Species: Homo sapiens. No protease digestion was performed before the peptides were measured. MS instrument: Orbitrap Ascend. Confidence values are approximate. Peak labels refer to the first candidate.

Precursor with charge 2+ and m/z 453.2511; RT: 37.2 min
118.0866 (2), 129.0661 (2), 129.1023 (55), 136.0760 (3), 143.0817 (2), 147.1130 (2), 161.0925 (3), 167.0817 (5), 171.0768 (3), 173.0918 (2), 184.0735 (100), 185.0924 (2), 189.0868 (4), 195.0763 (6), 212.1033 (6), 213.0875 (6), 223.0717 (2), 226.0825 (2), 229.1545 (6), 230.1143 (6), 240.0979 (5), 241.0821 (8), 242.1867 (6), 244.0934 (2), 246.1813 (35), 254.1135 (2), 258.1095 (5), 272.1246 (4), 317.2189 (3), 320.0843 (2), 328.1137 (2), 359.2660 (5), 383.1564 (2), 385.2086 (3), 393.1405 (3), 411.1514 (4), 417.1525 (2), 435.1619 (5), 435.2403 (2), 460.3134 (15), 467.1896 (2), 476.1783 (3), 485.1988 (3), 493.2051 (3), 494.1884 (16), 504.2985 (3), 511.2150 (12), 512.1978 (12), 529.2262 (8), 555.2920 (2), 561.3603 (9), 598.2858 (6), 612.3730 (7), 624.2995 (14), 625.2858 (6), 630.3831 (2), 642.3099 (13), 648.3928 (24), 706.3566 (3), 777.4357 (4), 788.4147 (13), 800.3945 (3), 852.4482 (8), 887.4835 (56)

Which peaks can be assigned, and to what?
118.0866: y1 | 246.1813: y2 | 359.2660: y3 | 460.3134: y4 | 561.3603: y5 | 648.3928: y6 | 777.4357: y7 | 258.1095: b2 | 788.4147: b7 | 229.1545: y2-17 | 630.3831: y6-18 | 240.0979: b2-18 | 241.0821: b2-17 | 328.1137: b3-17 | 529.2262: b5-18 | 642.3099: b6-18 | 230.1143: a2

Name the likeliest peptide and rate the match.
* QESTTIKV: 99%

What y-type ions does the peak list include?
y1, y2, y3, y4, y5, y6 and y7.

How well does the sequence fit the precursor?
m/z (calc) = 453.2506; error = +1.2 ppm.